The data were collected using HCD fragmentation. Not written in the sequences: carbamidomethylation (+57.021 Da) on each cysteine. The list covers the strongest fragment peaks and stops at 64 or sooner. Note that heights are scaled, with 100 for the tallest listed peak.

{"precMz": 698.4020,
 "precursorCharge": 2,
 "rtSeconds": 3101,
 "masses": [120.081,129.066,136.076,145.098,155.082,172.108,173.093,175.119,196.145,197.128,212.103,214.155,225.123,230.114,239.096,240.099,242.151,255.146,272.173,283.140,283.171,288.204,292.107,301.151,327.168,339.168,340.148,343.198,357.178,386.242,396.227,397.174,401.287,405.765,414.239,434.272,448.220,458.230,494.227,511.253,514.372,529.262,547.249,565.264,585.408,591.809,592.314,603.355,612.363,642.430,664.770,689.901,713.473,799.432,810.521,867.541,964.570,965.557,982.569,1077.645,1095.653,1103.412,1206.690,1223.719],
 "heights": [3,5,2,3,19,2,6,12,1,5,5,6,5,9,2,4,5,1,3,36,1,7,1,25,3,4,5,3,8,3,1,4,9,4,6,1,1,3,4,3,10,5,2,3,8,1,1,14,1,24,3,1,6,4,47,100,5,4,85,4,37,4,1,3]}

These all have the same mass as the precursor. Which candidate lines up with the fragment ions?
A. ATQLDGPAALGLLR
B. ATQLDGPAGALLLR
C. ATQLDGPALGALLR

It is B, ATQLDGPAGALLLR.

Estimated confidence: 0.99
What each peak is: 129.066 internal AG, 145.098 a2, 155.082 b2-H2O, 173.093 b2, 175.119 y1, 212.103 internal TQ-H2O, 214.155 internal QL-CO, 230.114 internal TQ, 242.151 internal QL, 283.140 b3-H2O, 288.204 y2, 301.151 b3, 343.198 internal TQL, 357.178 internal QLD, 386.242 a4, 396.227 b4-H2O, 401.287 y3, 405.765 y8^2, 414.239 b4, 434.272 y9^2, 511.253 b5-H2O, 514.372 y4, 529.262 b5, 585.408 y5, 603.355 y12-H2O^2, 612.363 y12^2, 642.430 y6, 713.473 y7, 810.521 y8, 867.541 y9, 982.569 y10, 1077.645 y11-H2O, 1095.653 y11, 1206.690 y12-NH3, 1223.719 y12